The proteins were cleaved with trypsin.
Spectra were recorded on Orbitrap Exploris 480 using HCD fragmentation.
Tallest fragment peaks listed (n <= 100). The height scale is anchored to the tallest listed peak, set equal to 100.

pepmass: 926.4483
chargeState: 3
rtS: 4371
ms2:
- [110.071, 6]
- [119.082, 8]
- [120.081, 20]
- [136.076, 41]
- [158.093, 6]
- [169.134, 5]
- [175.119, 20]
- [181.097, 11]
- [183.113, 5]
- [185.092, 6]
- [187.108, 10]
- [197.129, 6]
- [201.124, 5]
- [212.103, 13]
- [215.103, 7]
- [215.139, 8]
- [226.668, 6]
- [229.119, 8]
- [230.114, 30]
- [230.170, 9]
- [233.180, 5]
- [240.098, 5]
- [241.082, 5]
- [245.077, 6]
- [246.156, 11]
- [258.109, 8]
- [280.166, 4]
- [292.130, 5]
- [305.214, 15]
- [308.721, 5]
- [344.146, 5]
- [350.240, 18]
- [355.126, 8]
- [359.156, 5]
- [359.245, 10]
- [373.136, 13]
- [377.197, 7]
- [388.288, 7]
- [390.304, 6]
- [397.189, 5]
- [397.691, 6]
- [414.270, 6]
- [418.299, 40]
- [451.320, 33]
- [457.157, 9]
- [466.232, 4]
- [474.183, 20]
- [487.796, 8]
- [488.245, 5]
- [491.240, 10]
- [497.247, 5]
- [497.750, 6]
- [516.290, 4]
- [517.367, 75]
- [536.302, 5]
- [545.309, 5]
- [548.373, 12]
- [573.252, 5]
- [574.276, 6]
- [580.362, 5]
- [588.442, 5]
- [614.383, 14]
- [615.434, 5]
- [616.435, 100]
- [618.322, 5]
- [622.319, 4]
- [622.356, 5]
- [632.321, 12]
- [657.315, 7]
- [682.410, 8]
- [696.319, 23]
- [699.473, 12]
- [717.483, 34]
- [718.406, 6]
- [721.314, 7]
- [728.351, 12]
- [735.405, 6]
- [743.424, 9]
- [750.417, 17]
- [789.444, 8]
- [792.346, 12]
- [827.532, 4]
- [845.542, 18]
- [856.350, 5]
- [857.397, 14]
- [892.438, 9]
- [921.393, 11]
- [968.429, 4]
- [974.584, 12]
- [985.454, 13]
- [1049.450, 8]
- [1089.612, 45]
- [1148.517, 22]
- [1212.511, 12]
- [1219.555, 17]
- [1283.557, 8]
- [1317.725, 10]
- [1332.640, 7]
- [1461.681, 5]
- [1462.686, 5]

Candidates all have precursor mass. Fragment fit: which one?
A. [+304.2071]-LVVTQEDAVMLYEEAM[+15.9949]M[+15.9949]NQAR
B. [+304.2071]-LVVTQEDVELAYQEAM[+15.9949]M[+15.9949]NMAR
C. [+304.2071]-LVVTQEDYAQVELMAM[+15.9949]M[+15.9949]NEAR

The answer is B.

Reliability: 98%
Fragment ions:
| m/z | ion |
|---|---|
| 616.435 | b3 |
| 517.367 | b2 |
| 1089.612 | b7 |
| 136.076 | Y immonium |
| 418.299 | b1 |
| 717.483 | b4 |
| 175.119 | y1 |
| 474.183 | internal TQED |
| 845.542 | b5 |
| 305.214 | whole tag |
| 373.136 | internal QED |
| 792.346 | y7-CH4SO |
| 974.584 | b6 |
| 699.473 | b4-H2O |
| 1212.511 | y10-CH4SO |
| 921.393 | y8-CH4SO |
| 246.156 | y2 |
| 491.240 | y4 |
| 1317.725 | b9 |
| 1049.450 | y9-CH4SO |
| 1283.557 | y11-CH4SO |
| 355.126 | internal QED-H2O |
| 377.197 | y3 |
| 721.314 | y18+++ |
| 158.093 | y1-NH3 |
| 390.304 | a1 |
| 574.276 | y5-CH4SO |
| 856.350 | y7 |
| 344.146 | internal EDV |
| 359.156 | internal TQE |
| 588.442 | a3 |
| 827.532 | b5-H2O |